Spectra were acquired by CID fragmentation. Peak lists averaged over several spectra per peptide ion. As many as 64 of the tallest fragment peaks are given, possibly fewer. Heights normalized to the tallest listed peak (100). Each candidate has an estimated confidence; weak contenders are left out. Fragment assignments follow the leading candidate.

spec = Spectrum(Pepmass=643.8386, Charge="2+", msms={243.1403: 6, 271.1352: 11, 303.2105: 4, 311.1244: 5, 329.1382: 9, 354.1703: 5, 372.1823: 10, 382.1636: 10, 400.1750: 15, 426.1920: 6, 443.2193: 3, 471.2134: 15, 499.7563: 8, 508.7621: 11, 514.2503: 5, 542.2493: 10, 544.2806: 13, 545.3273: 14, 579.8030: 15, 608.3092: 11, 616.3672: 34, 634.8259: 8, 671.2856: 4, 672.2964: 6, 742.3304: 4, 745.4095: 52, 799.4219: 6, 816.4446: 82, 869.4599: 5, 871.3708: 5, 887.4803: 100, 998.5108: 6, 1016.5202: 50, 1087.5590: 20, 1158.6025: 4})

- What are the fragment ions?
  887.4803 [y8] | 816.4446 [y7] | 745.4095 [y6] | 1016.5202 [y9] | 616.3672 [y5] | 1087.5590 [y10] | 579.8030 [y11++] | 400.1750 [b5] | 471.2134 [b6] | 545.3273 [y4] | 544.2806 [y10++] | 508.7621 [y9++] | 271.1352 [b4] | 608.3092 [y12++] | 382.1636 [b5-H2O] | 372.1823 [a5] | 542.2493 [b7] | 329.1382 [int GAAE] | 634.8259 [prec-H2O++] | 499.7563 [y9-H2O++] | 243.1403 [a4] | 998.5108 [y9-H2O] | 799.4219 [y7-NH3] | 869.4599 [y8-H2O] | 871.3708 [b10] | 514.2503 [a7] | 742.3304 [b9] | 1158.6025 [y11] | 303.2105 [y2] | 671.2856 [b8] | 443.2193 [a6]

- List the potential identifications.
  {"AGAAEAAEAELKR": "99%"}

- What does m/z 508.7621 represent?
  It is y9++ at m/z 508.7621: the last 9 residues (EAAEAELKR), charge 2+.

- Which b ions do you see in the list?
  b4, b5, b6, b7, b8, b9 and b10.

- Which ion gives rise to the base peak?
  m/z 887.4803 represents y8, namely the last 8 residues (AAEAELKR), charge 1+.